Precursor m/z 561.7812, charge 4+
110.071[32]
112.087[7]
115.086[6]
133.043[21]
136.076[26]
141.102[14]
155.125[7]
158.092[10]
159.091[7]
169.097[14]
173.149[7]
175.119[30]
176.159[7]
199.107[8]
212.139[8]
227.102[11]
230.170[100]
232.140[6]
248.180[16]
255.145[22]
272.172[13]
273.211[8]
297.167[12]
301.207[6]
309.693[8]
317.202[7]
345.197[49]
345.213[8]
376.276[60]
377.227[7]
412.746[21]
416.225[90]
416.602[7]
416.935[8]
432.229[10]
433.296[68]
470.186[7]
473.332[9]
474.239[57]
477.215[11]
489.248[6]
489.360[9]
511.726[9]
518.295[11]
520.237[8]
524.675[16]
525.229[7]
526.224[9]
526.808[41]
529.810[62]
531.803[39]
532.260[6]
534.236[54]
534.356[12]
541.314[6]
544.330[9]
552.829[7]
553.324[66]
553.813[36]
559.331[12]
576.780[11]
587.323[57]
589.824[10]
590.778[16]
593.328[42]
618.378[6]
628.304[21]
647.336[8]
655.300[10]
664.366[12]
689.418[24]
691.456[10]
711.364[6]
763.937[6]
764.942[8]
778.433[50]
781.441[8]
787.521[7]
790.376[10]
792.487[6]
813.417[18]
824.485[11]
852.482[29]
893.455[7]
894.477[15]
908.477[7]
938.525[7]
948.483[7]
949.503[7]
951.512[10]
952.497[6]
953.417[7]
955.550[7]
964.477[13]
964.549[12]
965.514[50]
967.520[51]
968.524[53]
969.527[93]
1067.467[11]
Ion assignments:
110.071 → imm(H)
133.043 → imm(C(cam))
136.076 → imm(Y)
230.170 → intact tag
297.167 → y3++
376.276 → y1+
433.296 → y2+
477.215 → b9++
525.229 → b10-H2O++
532.260 → b5+
534.236 → b10++
590.778 → b11++
593.328 → y3+
647.336 → y4-NH3+
655.300 → b12++
664.366 → y4+
953.417 → b9+
1067.467 → b10+
Shortlist:
1. TGVHHYSGNNIELGTAC(cam)GK(tmt) | very high
Elemental formula: C92[13C]4H151N28[15N]O31S
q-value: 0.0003
Protein: Large ribosomal subunit protein eL30 (Rpl30, P62889)
Residues: 69-87
Organism: Mus musculus
Observed mass: 2243.096 Da

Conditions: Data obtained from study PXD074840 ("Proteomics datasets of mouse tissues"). Sample organism: Mus musculus. Conditions of this sample: strain: C57BL/6N; sex: male and female mixed in TMT set. Digestion enzyme: trypsin. Instrument: Orbitrap Exploris 240; fragmentation: HCD.